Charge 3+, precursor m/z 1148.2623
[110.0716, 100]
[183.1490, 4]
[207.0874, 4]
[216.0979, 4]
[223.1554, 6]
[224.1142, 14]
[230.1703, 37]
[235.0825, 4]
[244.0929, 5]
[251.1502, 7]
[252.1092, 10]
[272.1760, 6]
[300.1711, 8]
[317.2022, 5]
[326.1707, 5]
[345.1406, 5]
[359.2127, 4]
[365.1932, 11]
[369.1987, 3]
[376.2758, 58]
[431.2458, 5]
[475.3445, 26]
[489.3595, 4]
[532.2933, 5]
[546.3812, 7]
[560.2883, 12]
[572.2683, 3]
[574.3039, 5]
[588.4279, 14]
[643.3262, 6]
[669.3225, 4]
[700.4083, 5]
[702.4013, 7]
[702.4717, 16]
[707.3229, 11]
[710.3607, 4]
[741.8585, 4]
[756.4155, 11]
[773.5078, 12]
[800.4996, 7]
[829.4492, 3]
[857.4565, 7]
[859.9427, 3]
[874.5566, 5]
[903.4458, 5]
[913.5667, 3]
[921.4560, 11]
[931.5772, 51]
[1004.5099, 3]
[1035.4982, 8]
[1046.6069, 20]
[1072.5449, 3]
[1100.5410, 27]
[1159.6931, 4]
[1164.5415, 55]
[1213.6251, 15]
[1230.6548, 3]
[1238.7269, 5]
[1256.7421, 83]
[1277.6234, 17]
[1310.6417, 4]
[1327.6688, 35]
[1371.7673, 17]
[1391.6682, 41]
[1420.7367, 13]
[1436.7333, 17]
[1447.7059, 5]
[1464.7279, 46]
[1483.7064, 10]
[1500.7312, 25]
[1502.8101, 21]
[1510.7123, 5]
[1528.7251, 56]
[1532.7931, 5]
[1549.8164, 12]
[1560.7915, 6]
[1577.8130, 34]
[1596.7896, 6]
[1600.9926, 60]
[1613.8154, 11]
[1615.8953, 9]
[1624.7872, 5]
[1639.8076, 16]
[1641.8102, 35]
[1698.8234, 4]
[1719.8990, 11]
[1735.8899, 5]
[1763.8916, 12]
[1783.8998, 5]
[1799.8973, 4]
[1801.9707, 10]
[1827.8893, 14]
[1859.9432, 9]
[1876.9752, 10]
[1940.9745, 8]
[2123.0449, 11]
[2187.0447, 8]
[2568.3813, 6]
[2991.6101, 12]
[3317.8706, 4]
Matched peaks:
376.2758 → y1
475.3445 → y2
588.4279 → y3
702.4717 → y4
773.5078 → y5
874.5566 → y6
931.5772 → y7
1046.6069 → y8
1159.6931 → y9
1256.7421 → y10
1371.7673 → y11
1502.8101 → y12
1615.8953 → y13
1801.9707 → y14
317.2022 → b1
431.2458 → b2
560.2883 → b3
707.3229 → b4
921.4560 → b6
1035.4982 → b7
1164.5415 → b8
1277.6234 → b9
1391.6682 → b10
1528.7251 → b11
1641.8102 → b12
1827.8893 → b13
1940.9745 → b14
2187.0447 → b16
913.5667 → y7-H2O
1238.7269 → y10-H2O
643.3262 → b4-CH4SO
857.4565 → b6-CH4SO
903.4458 → b6-H2O
1100.5410 → b8-CH4SO
1213.6251 → b9-CH4SO
1327.6688 → b10-CH4SO
1464.7279 → b11-CH4SO
1510.7123 → b11-H2O
1577.8130 → b12-CH4SO
1624.7872 → b12-NH3
1763.8916 → b13-CH4SO
1876.9752 → b14-CH4SO
2123.0449 → b16-CH4SO
532.2933 → a3
1500.7312 → a11
1613.8154 → a12
1799.8973 → a13
216.0979 → int TN
223.1554 → int HL-CO
224.1142 → int NH-CO
244.0929 → int NE
251.1502 → int HL
252.1092 → int NH
272.1760 → int LW-CO
300.1711 → int LW
326.1707 → int DPI
345.1406 → int TNE
365.1932 → int INH
110.0716 → immonium H
230.1703 → intact tag
Candidates:
* (tmt)-SNEM(ox)ITNEINHLWIMDPIDGTANLVK(tmt)	99%
PTMs: a TMT 6/10/11-plex tag on the N-terminus, oxidation on M4 and a TMT 6/10/11-plex tag on K26
Chemical formula: C145[13C]8H246N36[15N]2O47S2
Error: -0.8 ppm
Share of listed intensity explained: 79%
Bond coverage: 24 of 25
Measured neutral mass: 3441.765 Da

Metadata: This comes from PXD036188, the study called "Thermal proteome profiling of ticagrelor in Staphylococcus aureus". Taxonomy: Staphylococcus aureus. Sample details: tmt mix: ticagrelor doses and temperatures (2D thermal proteome profiling). Protein cleavage by trypsin. Data acquired on Q Exactive.